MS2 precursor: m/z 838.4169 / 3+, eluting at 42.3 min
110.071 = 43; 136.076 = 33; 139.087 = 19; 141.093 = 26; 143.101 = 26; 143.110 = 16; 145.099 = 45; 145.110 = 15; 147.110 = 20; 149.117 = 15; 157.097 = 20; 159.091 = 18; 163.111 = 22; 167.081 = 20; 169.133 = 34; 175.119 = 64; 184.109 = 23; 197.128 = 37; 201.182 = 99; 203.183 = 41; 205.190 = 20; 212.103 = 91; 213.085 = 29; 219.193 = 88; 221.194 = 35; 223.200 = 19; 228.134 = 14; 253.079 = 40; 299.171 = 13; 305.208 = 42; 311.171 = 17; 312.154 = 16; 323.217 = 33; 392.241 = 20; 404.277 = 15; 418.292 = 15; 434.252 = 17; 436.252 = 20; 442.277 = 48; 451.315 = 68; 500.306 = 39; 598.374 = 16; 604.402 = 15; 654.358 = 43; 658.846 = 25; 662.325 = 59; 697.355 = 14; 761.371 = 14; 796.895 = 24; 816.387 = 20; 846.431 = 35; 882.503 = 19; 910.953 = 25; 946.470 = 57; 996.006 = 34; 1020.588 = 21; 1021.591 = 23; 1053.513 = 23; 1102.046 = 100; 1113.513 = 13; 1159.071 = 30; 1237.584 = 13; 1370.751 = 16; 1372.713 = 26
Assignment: VPNPDVAEVAAGRPTVYDTWAER - 0.99
Modified residues: none
Intensity explained: 33%
Backbone bonds with an ion: 13 of 22
Protein match: Aminopeptidase NAALADL1 (C7M84_003070, A0A423TP75)
Residues: 458-480
Observed mass: 2512.229 Da
Assigned peaks: 136.076 Y immonium | 159.091 W immonium | 169.133 a2 | 175.119 y1 | 197.128 b2 | 299.171 int VAAG | 311.171 b3 | 312.154 int PDV | 662.325 y5 | 697.355 y11++ | 761.371 y13++ | 796.895 y14++ | 846.431 y15++ | 910.953 y16++ | 946.470 y17++ | 996.006 y18++ | 1053.513 y19++ | 1102.046 y20++ | 1159.071 y21++ | 1237.584 y10

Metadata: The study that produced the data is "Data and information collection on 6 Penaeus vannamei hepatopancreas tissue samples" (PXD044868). Organism: Penaeus vannamei. Conditions of this sample: material: hepatopancreas; treatment: white spot syndrome virus infection; time: 12 h post infection. Digestion protease: trypsin. Mass spectrometer: Q Exactive HF.